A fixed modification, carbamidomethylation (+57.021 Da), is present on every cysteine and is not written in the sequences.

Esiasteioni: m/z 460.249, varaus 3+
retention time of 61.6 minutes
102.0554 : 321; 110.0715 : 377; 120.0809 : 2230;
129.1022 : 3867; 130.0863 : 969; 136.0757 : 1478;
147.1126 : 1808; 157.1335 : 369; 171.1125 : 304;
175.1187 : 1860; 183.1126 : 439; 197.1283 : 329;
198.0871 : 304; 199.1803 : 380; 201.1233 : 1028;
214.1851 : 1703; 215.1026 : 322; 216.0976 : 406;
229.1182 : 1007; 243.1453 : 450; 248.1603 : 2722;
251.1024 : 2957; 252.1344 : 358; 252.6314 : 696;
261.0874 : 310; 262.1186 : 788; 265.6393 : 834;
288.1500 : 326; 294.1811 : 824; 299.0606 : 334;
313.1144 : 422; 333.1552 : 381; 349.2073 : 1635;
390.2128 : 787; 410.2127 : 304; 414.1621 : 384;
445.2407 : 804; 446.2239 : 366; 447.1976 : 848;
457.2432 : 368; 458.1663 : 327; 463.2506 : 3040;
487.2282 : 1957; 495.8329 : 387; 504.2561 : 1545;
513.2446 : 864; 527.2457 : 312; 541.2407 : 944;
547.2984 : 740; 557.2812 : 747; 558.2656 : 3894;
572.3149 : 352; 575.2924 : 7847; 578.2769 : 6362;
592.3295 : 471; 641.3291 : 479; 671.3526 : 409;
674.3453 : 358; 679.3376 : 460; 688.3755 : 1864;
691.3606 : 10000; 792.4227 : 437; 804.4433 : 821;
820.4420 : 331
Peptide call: KNFNALLDNTTK (confident, 99%)
PTMs: none; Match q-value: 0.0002; Order taken from the database: K1-N2
Fragment ions:
102.0554 : 321 ?; 110.0715 : 377 ?; 120.0809 : 2230 imm. F;
129.1022 : 3867 y1-H2O; 130.0863 : 969 y1-NH3; 136.0757 : 1478 ?;
147.1126 : 1808 y1; 157.1335 : 369 ?; 171.1125 : 304 ?;
175.1187 : 1860 ?; 183.1126 : 439 ?; 197.1283 : 329 ?;
198.0871 : 304 int(NT-H2O); 199.1803 : 380 ?; 201.1233 : 1028 int(LD-CO);
214.1851 : 1703 ?; 215.1026 : 322 ?; 216.0976 : 406 int(NT);
229.1182 : 1007 int(LD); 243.1453 : 450 b2; 248.1603 : 2722 y2;
251.1024 : 2957 ?; 252.1344 : 358 ?; 252.6314 : 696 b4^2;
261.0874 : 310 ?; 262.1186 : 788 int(NF); 265.6393 : 834 ?;
288.1500 : 326 b5^2; 294.1811 : 824 ?; 299.0606 : 334 ?;
313.1144 : 422 ?; 333.1552 : 381 int(FNA); 349.2073 : 1635 y3;
390.2128 : 787 b3; 410.2127 : 304 ?; 414.1621 : 384 ?;
445.2407 : 804 y4-H2O; 446.2239 : 366 y4-NH3; 447.1976 : 848 int(NFNA);
457.2432 : 368 ?; 458.1663 : 327 ?; 463.2506 : 3040 y4;
487.2282 : 1957 b4-NH3; 495.8329 : 387 ?; 504.2561 : 1545 b4;
513.2446 : 864 ?; 527.2457 : 312 ?; 541.2407 : 944 ?;
547.2984 : 740 a5; 557.2812 : 747 b5-H2O; 558.2656 : 3894 b5-NH3;
572.3149 : 352 ?; 575.2924 : 7847 b5; 578.2769 : 6362 y5;
592.3295 : 471 ?; 641.3291 : 479 ?; 671.3526 : 409 b6-NH3;
674.3453 : 358 ?; 679.3376 : 460 ?; 688.3755 : 1864 b6;
691.3606 : 10000 y6; 792.4227 : 437 ?; 804.4433 : 821 y7;
820.4420 : 331 ?

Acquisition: Cleavage enzyme: trypsin. These spectra were measured on Q Exactive HF.